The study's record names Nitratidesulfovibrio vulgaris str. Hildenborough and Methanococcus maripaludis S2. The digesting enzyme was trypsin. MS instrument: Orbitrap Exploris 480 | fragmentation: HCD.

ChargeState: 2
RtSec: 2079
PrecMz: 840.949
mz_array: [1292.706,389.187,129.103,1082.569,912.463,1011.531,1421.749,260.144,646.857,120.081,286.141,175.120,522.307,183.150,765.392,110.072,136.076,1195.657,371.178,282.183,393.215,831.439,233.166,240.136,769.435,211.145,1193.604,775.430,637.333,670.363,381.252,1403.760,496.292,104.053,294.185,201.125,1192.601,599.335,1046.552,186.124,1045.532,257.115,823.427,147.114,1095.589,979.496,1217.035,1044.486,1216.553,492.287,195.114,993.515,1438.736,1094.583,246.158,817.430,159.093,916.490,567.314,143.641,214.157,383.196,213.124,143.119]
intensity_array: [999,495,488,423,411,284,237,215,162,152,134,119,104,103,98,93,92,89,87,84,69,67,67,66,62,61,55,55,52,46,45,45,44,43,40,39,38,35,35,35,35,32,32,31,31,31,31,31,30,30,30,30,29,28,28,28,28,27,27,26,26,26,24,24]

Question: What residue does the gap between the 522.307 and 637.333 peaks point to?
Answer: The difference is 115.026, which corresponds to aspartate (D), residue mass 115.027.

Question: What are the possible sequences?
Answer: MKEPIAVFQDYIAR (secure, 99%)

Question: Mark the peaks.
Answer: 175.120 y1, 246.158 y2, 522.307 y4, 637.333 y5, 765.392 y6, 912.463 y7, 1011.531 y8, 1082.569 y9, 1195.657 y10, 1292.706 y11, 646.857 y11^2, 1421.749 y12, 775.430 y13^2, 260.144 b2, 389.187 b3, 670.363 b6, 769.435 b7, 993.515 y8-H2O, 371.178 b3-H2O, 183.150 PI-CO internal, 211.145 PI internal, 282.183 PIA internal, 381.252 PIAV internal, 104.053 imm M, 120.081 imm F, 136.076 imm Y

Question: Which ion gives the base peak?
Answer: The ion y11 gives the peak at m/z 1292.706; it corresponds to the last 11 residues (PIAVFQDYIAR), charge 1+.

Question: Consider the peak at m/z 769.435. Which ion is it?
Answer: The m/z 769.435 peak is b7, meaning the first 7 residues (MKEPIAV), charge 1+.